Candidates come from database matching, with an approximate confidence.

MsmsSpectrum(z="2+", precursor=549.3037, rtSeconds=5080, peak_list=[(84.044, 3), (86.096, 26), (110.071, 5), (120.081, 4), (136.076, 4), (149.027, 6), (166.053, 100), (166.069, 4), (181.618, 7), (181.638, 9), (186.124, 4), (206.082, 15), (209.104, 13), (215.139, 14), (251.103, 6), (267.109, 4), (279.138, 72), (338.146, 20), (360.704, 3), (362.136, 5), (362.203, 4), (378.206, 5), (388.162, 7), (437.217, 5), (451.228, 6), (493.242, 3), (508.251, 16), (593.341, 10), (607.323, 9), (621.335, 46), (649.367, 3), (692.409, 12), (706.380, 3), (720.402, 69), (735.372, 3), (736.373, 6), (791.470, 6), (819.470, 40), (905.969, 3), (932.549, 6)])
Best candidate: AHELGLVVLM[Oxidation] - 99%
Mods: oxidation on M10
Elemental formula: C49H84N12O14S
Monoisotopic mass: 1096.5951 Da
Matched intensity: 81%
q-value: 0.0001
Measured neutral mass: 1096.593 Da
Order not fixed by the main ion series: A1-H2
Fragment matches: 84.044: immonium E-H2O, 86.096: immonium L/I, 110.071: immonium H, 166.053: y1, 209.104: b2, 215.139: y2-CH4SO, 267.109: HE internal, 279.138: y2, 338.146: b3, 360.704: b7++, 378.206: y3, 437.217: HELG internal, 451.228: b4, 508.251: b5, 593.341: a6, 621.335: b6, 692.409: a7, 720.402: b7, 819.470: b8, 932.549: b9

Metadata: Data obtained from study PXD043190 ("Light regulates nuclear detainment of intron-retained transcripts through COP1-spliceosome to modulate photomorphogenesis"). Sample source (organism): Arabidopsis thaliana. Protein digestion was performed with trypsin. Peptides were fragmented with HCD and the spectra were recorded on Orbitrap Fusion.